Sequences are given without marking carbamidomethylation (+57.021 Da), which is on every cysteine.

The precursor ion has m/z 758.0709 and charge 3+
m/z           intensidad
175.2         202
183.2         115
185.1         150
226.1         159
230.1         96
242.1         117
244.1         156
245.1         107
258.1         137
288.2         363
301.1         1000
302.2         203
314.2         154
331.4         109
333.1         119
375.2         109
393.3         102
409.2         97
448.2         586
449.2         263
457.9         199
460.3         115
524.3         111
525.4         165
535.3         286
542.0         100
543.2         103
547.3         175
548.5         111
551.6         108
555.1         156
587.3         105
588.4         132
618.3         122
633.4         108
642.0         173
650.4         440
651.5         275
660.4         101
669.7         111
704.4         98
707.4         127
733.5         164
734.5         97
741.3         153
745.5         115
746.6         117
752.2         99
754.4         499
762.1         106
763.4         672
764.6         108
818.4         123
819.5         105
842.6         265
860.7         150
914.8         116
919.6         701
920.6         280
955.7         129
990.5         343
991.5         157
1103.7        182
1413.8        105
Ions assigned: 175.2 is y1, 226.1 is b2-H2O, 244.1 is b2 or y2-H2O, 301.1 is b3, 333.1 is y3, 448.2 is y4 or b4, 460.3 is y9 2+, 535.3 is y5, 547.3 is b5, 618.3 is b6, 642.0 is b12 2+, 650.4 is y6, 704.4 is a7, 746.6 is b15-H2O 2+, 752.2 is p-H2O 3+, 762.1 is y15-H2O 2+, 763.4 is y7, 764.6 is y7 iso1, 860.7 is b17-H2O 2+, 919.6 is y9, 920.6 is y9 iso1, 990.5 is y10, 991.5 is y10 iso1, 1103.7 is y11
Peptide: (+43.01)-TVGFVANQPLVLAGVLDSDASR
Probability: 0.90
Modified residues: carbamylation on the N-terminus
Molecular formula: C99H162N28O33
Calculated mass: 2271.1859 Da
Cleavages seen: 11 of 21
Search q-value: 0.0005
Precursor neutral mass: 2271.191 Da

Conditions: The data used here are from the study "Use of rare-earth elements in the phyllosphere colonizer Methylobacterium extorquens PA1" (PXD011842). In terms of species, the sample is from Methylorubrum extorquens PA1. Sample details: strain: PA1; material: bacterial cells. Digestion enzyme: trypsin. MS2 spectra: HCD, acquired on Orbitrap Fusion. Fragments were measured at unit resolution, so match them within 0.5 m/z.